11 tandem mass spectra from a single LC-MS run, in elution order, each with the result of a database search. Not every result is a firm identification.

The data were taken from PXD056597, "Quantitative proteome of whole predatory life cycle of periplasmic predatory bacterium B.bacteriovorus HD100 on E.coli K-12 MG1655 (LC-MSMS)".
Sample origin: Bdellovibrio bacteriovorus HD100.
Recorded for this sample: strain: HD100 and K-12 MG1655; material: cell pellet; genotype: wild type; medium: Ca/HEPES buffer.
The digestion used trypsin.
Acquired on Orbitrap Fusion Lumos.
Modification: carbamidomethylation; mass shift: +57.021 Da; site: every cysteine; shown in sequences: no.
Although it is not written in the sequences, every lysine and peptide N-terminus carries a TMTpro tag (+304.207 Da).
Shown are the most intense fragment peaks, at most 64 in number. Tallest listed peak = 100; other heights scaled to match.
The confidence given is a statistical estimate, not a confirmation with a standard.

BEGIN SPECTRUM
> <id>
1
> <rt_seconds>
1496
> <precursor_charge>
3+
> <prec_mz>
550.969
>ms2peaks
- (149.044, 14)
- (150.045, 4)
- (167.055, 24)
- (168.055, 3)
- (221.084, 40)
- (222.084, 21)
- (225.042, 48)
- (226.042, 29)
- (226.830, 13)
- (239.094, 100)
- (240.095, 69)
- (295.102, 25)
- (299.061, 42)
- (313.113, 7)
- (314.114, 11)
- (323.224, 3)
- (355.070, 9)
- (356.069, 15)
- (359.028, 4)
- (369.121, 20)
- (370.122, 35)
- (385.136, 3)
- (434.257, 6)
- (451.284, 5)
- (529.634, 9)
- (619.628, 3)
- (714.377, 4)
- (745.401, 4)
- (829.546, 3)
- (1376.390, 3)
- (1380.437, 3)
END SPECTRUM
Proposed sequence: no peptide assigned

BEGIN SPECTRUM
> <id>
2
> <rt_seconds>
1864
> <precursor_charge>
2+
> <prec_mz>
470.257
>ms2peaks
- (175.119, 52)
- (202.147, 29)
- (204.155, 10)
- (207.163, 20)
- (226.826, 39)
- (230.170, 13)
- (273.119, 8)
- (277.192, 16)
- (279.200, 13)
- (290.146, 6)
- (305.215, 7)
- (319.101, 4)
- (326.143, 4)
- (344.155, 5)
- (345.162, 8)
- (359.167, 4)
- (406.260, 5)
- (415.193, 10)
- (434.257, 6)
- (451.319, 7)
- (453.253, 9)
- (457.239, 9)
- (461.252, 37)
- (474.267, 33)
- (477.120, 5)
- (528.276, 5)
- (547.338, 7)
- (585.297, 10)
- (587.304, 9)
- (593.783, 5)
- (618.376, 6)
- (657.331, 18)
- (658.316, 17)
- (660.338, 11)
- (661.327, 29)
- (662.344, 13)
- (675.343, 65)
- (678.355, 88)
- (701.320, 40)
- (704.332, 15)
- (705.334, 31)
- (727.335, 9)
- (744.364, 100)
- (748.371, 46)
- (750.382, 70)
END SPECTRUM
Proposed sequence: no reliable match

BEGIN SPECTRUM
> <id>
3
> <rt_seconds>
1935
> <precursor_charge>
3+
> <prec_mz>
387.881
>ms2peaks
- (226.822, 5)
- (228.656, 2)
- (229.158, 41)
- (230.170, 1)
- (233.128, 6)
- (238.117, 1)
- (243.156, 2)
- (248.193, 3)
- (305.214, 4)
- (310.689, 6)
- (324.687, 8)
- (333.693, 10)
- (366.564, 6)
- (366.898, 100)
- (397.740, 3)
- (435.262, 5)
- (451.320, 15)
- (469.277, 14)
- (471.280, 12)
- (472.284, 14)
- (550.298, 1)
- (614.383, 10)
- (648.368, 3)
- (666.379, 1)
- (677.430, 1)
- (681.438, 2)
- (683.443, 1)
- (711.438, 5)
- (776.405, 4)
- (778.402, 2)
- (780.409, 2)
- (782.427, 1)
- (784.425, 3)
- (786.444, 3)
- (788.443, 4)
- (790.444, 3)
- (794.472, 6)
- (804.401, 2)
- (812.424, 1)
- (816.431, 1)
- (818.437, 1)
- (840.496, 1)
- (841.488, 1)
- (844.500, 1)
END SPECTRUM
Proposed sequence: no peptide assigned

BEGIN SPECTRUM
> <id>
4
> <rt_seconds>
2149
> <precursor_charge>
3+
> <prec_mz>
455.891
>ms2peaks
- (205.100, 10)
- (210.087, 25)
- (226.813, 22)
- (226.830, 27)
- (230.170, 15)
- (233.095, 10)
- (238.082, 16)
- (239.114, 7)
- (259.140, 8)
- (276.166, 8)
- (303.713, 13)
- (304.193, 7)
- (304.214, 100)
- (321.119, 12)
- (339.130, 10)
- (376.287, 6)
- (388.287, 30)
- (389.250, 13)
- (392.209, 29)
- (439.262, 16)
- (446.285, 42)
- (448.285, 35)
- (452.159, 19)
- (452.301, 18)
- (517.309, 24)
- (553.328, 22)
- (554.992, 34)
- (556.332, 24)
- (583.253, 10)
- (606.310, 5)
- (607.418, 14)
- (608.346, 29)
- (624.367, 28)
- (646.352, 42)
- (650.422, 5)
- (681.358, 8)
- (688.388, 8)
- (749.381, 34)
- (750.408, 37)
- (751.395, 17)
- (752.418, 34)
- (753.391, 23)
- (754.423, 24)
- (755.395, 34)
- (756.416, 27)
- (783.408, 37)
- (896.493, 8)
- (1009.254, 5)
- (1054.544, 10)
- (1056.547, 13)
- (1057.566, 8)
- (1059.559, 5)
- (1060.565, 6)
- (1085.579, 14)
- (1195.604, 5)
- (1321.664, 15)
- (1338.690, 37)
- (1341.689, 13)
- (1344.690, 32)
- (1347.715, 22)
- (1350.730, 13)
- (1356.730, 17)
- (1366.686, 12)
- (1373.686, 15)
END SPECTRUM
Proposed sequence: no peptide assigned

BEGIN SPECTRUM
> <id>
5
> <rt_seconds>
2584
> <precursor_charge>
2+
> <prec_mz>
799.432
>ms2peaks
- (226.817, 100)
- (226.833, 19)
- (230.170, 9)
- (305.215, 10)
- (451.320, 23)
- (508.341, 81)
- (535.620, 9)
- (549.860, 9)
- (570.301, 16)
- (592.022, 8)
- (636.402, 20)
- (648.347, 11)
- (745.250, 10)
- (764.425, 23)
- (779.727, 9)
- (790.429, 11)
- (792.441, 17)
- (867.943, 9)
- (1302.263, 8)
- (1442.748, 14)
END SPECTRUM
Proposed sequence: no confident match

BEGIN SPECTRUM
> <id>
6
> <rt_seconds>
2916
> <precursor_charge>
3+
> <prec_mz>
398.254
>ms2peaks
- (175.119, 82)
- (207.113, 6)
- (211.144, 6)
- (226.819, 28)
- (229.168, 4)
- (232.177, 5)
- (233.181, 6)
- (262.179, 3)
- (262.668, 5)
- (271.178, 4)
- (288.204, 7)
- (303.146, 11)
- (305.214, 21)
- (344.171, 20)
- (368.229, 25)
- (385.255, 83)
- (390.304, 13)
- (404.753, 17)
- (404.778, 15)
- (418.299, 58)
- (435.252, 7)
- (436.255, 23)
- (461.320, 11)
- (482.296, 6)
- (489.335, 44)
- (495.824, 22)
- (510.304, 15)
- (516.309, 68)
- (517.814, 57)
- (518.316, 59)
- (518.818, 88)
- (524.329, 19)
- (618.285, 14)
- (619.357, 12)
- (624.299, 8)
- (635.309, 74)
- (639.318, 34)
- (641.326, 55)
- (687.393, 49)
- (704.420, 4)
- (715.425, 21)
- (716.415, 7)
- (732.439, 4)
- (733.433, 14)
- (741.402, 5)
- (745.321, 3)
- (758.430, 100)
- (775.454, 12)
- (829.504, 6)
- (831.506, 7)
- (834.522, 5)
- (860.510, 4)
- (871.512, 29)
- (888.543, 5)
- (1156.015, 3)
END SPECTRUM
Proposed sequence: LAYRPLR
Chance of being right: 98%
Chemical formula: C49[13C]7H94N14[15N]2O12; Bonds covered: 6 of 6
Fragment annotation: {"758.43": "y6-NH3", "385.26": "y3", "175.12": "y1", "418.30": "b1", "687.39": "y5-NH3", "489.34": "b2", "368.23": "y3-NH3", "305.21": "whole tag", "524.33": "y4-NH3", "404.75": "b4^2+", "390.30": "a1", "775.45": "y6", "288.20": "y2", "211.14": "int(PL)", "262.67": "y4-NH3^2+", "704.42": "y5", "271.18": "y4^2+"}

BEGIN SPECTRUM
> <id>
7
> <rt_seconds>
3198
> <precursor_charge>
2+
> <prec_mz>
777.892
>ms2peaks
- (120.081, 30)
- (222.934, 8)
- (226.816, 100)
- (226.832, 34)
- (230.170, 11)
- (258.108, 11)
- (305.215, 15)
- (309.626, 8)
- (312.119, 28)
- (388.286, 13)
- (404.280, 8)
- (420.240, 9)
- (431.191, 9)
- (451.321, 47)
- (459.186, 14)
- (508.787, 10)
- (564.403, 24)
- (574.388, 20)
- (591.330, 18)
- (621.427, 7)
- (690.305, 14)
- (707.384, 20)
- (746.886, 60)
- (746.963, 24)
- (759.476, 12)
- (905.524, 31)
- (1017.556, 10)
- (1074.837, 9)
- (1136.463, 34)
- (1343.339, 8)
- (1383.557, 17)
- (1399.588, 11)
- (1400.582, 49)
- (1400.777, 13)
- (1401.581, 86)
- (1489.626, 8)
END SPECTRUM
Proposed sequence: no peptide assigned

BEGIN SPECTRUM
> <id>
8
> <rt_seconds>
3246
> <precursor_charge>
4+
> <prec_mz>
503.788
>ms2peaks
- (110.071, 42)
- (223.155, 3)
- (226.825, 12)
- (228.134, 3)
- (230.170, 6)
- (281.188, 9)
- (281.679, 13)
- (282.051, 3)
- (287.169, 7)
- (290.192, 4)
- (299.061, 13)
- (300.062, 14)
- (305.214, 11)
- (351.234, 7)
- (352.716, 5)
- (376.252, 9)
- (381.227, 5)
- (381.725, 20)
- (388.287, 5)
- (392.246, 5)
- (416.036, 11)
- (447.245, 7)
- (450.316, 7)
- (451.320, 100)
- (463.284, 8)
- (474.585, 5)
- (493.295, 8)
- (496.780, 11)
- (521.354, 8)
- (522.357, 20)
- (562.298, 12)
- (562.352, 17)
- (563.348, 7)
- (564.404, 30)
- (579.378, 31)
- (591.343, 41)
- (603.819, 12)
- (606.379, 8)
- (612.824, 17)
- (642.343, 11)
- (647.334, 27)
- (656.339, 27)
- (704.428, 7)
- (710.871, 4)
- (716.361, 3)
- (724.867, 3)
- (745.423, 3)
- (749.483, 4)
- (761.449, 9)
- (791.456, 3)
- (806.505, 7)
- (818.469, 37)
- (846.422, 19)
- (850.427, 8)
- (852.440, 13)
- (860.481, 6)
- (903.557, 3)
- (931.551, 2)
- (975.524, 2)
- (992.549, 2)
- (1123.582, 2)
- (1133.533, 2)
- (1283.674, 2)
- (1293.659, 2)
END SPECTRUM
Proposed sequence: SRVDMVMTSHIK
Chance of being right: 95%
Chemical formula: C74[13C]14H152N20[15N]4O24S2; Bonds covered: 9 of 11
Fragment annotation: {"451.32": "y1", "110.07": "immonium H", "564.40": "y2", "647.33": "b9-H2O^2+", "656.34": "b9^2+", "381.73": "b4^2+", "612.82": "b8^2+", "603.82": "b8-H2O^2+", "562.30": "b7^2+", "305.21": "whole tag", "496.78": "b6^2+", "447.25": "b5^2+", "351.23": "y3^2+", "392.25": "b1", "724.87": "b10^2+", "745.42": "b4-NH3", "716.36": "b10-NH3^2+", "1293.66": "b9-H2O", "992.55": "b6", "1123.58": "b7", "975.52": "b6-NH3"}
Likely interfering peptide: ASQLGGLQK, charge 3, m/z 503.98; its peaks: b2 463.28, y2 579.38, b3 591.34, b4 704.43, y4 749.48, b5 761.45, y5 806.51, b6 818.47, b7 931.55

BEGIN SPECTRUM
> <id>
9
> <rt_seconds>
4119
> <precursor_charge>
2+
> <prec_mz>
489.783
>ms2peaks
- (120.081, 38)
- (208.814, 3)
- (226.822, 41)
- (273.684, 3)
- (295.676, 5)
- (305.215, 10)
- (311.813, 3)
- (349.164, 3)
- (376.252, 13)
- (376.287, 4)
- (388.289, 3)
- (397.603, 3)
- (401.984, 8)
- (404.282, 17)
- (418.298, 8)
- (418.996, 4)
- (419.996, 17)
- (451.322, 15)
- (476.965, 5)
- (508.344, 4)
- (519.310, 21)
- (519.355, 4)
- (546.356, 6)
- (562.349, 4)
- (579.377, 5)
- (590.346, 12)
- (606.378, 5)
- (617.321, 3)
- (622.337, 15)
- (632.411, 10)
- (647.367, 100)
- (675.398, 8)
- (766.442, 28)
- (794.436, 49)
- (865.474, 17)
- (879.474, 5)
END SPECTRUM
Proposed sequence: not identified

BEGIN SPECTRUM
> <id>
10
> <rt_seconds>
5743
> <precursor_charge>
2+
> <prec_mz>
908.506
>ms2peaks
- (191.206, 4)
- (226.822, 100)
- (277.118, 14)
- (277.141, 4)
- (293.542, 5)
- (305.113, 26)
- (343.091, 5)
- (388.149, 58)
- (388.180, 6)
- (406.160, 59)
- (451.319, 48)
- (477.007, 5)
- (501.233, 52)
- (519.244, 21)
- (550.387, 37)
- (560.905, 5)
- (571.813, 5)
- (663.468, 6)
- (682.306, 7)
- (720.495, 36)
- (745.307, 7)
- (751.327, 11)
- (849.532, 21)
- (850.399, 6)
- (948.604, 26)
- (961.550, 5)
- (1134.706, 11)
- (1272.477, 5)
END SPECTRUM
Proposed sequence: no reliable match

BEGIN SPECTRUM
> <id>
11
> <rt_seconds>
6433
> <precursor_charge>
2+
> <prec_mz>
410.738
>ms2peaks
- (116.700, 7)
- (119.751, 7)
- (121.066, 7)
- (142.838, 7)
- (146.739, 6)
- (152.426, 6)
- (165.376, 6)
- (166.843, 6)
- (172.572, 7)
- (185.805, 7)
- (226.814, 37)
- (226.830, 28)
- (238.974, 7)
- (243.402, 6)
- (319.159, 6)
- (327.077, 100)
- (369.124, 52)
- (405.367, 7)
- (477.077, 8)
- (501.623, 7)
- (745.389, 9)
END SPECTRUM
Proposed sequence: no reliable match